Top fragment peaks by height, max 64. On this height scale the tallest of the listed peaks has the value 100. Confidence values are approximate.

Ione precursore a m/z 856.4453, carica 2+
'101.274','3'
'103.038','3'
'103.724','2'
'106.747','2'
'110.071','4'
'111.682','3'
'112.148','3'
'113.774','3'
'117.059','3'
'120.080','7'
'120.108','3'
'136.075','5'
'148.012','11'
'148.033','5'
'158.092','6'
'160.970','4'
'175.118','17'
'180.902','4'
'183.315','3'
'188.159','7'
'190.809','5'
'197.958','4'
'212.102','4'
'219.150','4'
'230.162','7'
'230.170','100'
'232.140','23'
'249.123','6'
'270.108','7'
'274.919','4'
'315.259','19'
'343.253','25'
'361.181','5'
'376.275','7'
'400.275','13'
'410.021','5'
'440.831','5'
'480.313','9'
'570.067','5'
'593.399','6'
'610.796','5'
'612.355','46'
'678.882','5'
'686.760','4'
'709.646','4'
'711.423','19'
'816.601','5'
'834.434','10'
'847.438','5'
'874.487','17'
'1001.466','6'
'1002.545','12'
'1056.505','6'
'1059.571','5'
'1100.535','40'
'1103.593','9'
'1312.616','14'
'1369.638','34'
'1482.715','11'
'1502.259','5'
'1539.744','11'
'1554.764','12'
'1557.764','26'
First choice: (tmt)-LGPDVYQTFTEGR (almost certain, 99%)
Mods: a TMT 6/10/11-plex tag on the N-terminus; Formula: C74[13C]4H119N18[15N]O24; Calculated mass: 1710.8780 Da; Explained intensity: 65%; Bond coverage: 10 of 12; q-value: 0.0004; Residues the ladder does not order: P3-D4, F9-T10
Peak assignments: 120.08: imm(F), 136.08: imm(Y), 158.09: y1-NH3, 175.12: y1, 230.17: cleaved tag, 232.14: y2, 249.12: TF internal, 270.11: GPD internal, 315.26: a1, 343.25: b1, 361.18: y3, 400.28: b2, 612.36: b4, 711.42: b5, 847.44: precursor-H2O 2+, 874.49: b6, 1001.47: y8, 1002.55: b7, 1100.54: y9, 1103.59: b8, 1312.62: y11, 1369.64: y12

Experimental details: Proteolytic enzyme: trypsin. MS instrument: Orbitrap Fusion Lumos.